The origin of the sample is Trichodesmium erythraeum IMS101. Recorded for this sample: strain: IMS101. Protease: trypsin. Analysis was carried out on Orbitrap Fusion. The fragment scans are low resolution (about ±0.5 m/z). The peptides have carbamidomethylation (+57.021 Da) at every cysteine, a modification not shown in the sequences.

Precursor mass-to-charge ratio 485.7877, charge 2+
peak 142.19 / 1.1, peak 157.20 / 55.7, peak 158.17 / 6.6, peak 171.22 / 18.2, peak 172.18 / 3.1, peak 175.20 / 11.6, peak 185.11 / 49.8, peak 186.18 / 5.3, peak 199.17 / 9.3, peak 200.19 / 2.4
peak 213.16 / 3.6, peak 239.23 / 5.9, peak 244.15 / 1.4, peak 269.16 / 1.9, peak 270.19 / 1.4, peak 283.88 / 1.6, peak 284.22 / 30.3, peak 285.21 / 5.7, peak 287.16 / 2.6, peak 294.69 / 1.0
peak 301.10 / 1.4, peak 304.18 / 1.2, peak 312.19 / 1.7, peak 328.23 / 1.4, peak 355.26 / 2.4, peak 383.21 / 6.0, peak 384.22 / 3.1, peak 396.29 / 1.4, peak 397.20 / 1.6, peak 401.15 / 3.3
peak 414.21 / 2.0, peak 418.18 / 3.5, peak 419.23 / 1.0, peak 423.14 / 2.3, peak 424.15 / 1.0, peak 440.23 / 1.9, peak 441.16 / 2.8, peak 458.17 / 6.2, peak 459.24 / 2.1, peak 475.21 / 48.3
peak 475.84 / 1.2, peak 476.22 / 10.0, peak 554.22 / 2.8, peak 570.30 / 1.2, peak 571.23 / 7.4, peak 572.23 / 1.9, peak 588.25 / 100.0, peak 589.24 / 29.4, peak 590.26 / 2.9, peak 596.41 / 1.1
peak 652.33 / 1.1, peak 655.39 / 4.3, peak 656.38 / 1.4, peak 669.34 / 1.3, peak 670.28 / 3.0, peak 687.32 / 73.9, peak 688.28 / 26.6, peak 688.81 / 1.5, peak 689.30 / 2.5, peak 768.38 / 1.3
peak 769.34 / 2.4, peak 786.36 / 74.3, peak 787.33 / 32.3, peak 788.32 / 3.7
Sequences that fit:
#1 AIVVIGNER [confident]
Modified residues: none | Calculated monoisotopic mass: 969.5607 Da | Mass error: +0.1 ppm | Matched intensity: 82% | Cleavages seen: 6 of 8 | Species: Trichodesmium erythraeum | Residues whose order the peaks leave open: A1-I2, N7-E8
Fragment assignments: y1 175.20 | y3 418.18 | y4 475.21 | y5 588.25 | y6 687.32 | y7 786.36 | b2 185.11 | b3 284.22 | b4 383.21 | y2-NH3 287.16 | y3-NH3 401.15 | y4-NH3 458.17 | y5-NH3 571.23 | y6-NH3 670.28 | y7-NH3 769.34 | a2 157.20 | a4 355.26 | y3 isotope 419.23 | y4-NH3 isotope 459.24 | y5-NH3 isotope 572.23 | y5 isotope 589.24 | y6 isotope 688.28 | y7 isotope 787.33